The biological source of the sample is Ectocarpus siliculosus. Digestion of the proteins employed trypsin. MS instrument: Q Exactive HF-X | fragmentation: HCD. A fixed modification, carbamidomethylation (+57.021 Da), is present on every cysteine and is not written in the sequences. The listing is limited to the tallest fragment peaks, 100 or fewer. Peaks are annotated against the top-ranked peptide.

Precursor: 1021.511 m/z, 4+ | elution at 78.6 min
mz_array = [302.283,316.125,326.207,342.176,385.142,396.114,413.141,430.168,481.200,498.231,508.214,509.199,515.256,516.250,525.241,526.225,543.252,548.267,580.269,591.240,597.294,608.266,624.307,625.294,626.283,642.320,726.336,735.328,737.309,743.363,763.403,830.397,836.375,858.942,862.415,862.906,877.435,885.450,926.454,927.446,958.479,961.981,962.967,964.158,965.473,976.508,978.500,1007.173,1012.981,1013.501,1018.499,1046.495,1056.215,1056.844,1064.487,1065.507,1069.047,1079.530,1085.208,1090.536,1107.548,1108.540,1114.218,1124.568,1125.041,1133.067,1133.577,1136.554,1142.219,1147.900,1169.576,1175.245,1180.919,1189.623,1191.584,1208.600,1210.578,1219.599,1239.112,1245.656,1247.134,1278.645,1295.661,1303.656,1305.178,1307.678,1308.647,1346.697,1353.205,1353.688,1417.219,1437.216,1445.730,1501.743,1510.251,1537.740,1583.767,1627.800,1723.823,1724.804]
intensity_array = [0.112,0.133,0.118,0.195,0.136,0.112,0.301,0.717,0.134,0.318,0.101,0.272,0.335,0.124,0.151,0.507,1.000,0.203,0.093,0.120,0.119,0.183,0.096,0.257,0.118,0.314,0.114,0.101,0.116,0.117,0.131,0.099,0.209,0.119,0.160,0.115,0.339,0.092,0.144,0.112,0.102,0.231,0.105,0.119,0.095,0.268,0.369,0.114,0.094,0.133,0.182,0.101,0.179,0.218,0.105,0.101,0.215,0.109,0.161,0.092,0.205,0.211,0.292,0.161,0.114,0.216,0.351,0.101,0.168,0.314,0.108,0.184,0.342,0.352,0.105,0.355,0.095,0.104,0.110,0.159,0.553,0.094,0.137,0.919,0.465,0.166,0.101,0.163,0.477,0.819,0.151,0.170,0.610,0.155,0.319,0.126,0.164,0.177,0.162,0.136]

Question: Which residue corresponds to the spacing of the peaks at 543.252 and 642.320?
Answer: It works out to 99.068, which fits valine (V) (residue mass 99.068).

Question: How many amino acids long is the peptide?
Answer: 38 amino acid residues.

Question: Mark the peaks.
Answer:
ion	m/z
y5	548.267
y7 +SK	763.403
y8 +N	877.435
y9 +V	976.508
y10 +M	1107.548
y11 +T	1208.600
y12 +V	1307.678
y14 +TE	1537.740
y16 +GE	1723.823
y16^2	862.415
y17^2 +K	926.454
y18^2 +A	961.981
y20^2 +TL	1069.047
y21^2 +Q	1133.067
y22^2 +I	1189.623
y23^2 +D	1247.134
y24^2 +I	1303.656
y25^2 +V	1353.205
y26^2 +Q	1417.219
y27^2 +G	1445.730
y27^3	964.158
y28^2 +E	1510.251
y28^3	1007.173
y29^3 +F	1056.215
y30^3 +S	1085.208
y31^3 +S	1114.218
y32^3 +T	1147.900
y33^3 +V	1180.919
b3 +SNN	316.125
b4 +N	430.168
b5 +I	543.252
b6 +V	642.320
b7 +T	743.363
b8 +S	830.397
b10 +SF	1064.487
y9-H2O	958.479
y10-NH3	1090.536
y11-NH3	1191.584
y21-NH3^2	1124.568
y27-NH3^2	1437.216
y28-NH3^2	1501.743
b4-NH3	413.141
b5-H2O	525.241
b5-NH3	526.225
b6-H2O	624.307
b6-NH3	625.294
b7-NH3	726.336
b10-H2O	1046.495
a5	515.256
int(NNI)	342.176
y21^2 isotope	1133.577

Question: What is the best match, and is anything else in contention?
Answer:
#1 SNNNIVTSSFEGQVIDIQTLAKGETEVTMVNSKGNETK, probability 99%

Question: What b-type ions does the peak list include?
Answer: b3, b4, b5, b6, b7, b8 and b10.

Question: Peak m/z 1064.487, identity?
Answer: The peak at m/z 1064.487 belongs to b10, i.e. the first 10 residues (SNNNIVTSSF), charge 1+.

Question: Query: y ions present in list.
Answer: y5, y7, y8, y9, y10, y11, y12, y14, y16, y17, y18, y20, y21, y22, y23, y24, y25, y26, y27, y28, y29, y30, y31, y32 and y33.

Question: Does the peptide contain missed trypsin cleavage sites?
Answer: No cut occurred after K22 and K33, so the count is 2.